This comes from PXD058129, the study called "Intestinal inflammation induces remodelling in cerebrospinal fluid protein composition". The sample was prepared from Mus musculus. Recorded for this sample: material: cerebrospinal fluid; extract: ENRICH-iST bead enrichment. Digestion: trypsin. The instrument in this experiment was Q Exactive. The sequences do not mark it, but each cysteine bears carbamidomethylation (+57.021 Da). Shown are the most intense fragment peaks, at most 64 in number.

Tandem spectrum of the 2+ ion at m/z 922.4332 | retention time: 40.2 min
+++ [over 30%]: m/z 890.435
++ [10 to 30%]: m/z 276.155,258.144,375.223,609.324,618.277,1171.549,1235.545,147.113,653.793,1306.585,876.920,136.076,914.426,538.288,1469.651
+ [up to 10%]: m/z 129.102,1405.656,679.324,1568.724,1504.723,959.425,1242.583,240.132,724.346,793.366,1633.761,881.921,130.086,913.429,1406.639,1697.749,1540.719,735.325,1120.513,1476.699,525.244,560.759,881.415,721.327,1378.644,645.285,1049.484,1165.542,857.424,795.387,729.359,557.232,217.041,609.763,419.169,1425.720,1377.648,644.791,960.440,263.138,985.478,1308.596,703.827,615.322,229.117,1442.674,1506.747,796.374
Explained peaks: y1+ 147.113, y2+ 276.155, y3+ 375.223, y4+ 538.288, y5+ 609.324, y6+ 724.346, y7+ 795.387, y10+ 1165.542, y13+ 1540.719, b3+ 419.169, b5+ 679.324, b6+ 793.366, b8+ 1049.484, b8++ 525.244, b9+ 1120.513, b9++ 560.759, b10+ 1235.545, b10++ 618.277, b11+ 1306.585, b11++ 653.793, b12+ 1469.651, b12++ 735.325, b13+ 1568.724, b14+ 1697.749, y1-H2O+ 129.102, y1-NH3+ 130.086, y2-H2O+ 258.144, b5-CH4SO+ 615.322, b7-CH4SO+ 857.424, b8-CH4SO+ 985.478, b10-CH4SO+ 1171.549, b10-NH3++ 609.763, b11-CH4SO+ 1242.583, b11-H2O++ 644.791, b11-NH3++ 645.285, b12-CH4SO+ 1405.656, b13-CH4SO+ 1504.723, b14-CH4SO+ 1633.761, parent-CH4SO++ 890.435, parent-H2O++ 913.429, int. VE 229.117, int. YV 263.138, imm(Y) 136.076
Possible identities:
* M[Oxidation]RDFINQQADAYVEK: near certain, 99%
Molecular formula: C79H122N22O27S
Theoretical neutral mass: 1842.8570 Da
Precursor error: -2.8 ppm
Explained intensity: 82%
Measured neutral mass: 1842.852 Da
Order taken from the database: M1-R2, F4-I5